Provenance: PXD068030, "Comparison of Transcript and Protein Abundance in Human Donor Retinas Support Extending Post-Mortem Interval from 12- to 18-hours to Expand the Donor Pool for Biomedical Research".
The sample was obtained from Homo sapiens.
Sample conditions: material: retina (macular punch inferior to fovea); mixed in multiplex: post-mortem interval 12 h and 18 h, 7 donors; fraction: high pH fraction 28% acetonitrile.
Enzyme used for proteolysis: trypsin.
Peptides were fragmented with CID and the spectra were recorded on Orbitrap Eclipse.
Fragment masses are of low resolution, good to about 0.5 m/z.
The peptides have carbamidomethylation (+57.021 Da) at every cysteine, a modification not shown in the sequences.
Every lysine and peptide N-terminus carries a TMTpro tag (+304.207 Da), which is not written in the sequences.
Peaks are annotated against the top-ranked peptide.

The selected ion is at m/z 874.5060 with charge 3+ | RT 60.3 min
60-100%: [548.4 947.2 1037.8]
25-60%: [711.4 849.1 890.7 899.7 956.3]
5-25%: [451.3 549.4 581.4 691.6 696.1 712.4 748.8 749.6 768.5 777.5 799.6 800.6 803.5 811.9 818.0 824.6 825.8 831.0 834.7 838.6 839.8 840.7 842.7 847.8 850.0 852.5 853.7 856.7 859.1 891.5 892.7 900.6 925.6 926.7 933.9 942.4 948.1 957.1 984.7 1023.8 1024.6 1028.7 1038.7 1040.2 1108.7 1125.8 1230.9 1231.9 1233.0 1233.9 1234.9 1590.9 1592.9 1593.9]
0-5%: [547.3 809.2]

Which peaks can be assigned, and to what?
1037.8: b13(2+)
548.4: y2
947.2: b12-H2O(2+)
956.3: b12(2+)
849.1: b10(2+)
890.7: b11-H2O(2+)
899.7: b11(2+)
711.4: y3
925.6: y5
799.6: b9(2+)
748.8: b8(2+)
549.4: y2 iso1
451.3: y1
824.6: y4
712.4: y3 iso1
838.6: b2
926.7: y5 iso1
1125.8: y7
1028.7: b13-H2O(2+)
691.6: b7(2+)
581.4: b5(2+)

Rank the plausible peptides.
TKPPEGYDTVTLYPK, almost certain, 99%

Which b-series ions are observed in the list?
b2, b5, b7, b8, b9, b10, b11, b12 and b13.